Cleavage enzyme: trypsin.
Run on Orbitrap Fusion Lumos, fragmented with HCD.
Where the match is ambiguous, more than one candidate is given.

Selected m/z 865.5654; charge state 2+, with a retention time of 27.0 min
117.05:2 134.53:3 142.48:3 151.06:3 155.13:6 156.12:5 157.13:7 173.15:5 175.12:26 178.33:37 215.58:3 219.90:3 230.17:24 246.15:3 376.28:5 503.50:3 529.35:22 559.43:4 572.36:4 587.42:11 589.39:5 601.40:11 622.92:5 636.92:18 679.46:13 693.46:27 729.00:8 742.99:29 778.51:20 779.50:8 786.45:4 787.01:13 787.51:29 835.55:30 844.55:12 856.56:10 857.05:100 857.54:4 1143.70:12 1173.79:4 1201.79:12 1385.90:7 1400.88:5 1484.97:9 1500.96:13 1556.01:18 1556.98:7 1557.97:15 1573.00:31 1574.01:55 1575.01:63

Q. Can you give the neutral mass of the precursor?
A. The expression (m/z − 1.00728) × 2 evaluates to 1729.116 Da.

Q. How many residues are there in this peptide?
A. 9 residues.

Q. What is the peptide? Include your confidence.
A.
1. (+229.16)-K(+229.16)K(+229.16)QEALVAR - secure, 99%

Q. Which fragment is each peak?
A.
857.05: parent-NH3++
742.99: b7++
693.46: b6++
175.12: y1+
230.17: intact tag
529.35: y5+
778.51: b8++
1556.01: b8+
636.92: b5++
1201.79: b4+
1143.70: y8+
587.42: b1+
601.40: b4++
856.56: parent-H2O++
1484.97: b7+
1385.90: b6+
559.43: a1+
786.45: y7+
1173.79: a4+
572.36: y8++
246.15: y2+

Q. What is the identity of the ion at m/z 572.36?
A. The identity of the m/z 572.36 peak is y8++: the last 8 residues (KQEALVAR), charge 2+.